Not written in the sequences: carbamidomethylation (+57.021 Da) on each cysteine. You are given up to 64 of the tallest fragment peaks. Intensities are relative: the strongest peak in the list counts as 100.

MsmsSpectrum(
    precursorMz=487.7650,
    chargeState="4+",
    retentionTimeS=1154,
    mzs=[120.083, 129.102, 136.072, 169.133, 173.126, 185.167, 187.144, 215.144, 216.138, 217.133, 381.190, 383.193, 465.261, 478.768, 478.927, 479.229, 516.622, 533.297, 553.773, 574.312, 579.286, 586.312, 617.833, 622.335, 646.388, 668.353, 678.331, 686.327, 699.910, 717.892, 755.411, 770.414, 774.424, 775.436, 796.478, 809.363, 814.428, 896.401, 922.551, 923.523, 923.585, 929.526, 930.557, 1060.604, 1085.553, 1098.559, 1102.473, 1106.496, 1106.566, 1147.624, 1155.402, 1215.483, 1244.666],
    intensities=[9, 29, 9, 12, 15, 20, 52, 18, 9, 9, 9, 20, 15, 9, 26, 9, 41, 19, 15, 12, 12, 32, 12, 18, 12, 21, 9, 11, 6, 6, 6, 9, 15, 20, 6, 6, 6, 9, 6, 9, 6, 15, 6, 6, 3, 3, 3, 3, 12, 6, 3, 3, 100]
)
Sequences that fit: {"EASILVTKPLSEDDFKR": "probable, 90%"}
Molecular formula: C86H142N22O29
Cleavages seen: 7 of 16
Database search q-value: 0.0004
Precursor neutral mass: 1947.031 Da
Fragment matches: 120.083 [imm F] | 217.133 [y3-NH3++] | 383.193 [b4-H2O] | 478.927 [y12+++] | 516.622 [y13+++] | 553.773 [y9++] | 617.833 [y10++] | 668.353 [y11++] | 717.892 [y12++] | 774.424 [y13++] | 809.363 [y6] | 814.428 [b15-H2O++] | 896.401 [y7] | 1106.566 [y9]

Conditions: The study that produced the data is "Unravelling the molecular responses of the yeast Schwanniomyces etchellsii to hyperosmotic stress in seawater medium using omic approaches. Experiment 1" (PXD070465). Experimental condition: organism: Schwanniomyces etchellsii; strain: CECT 11406; material: yeast cells. Enzyme: trypsin. Instrument | TripleTOF 6600+.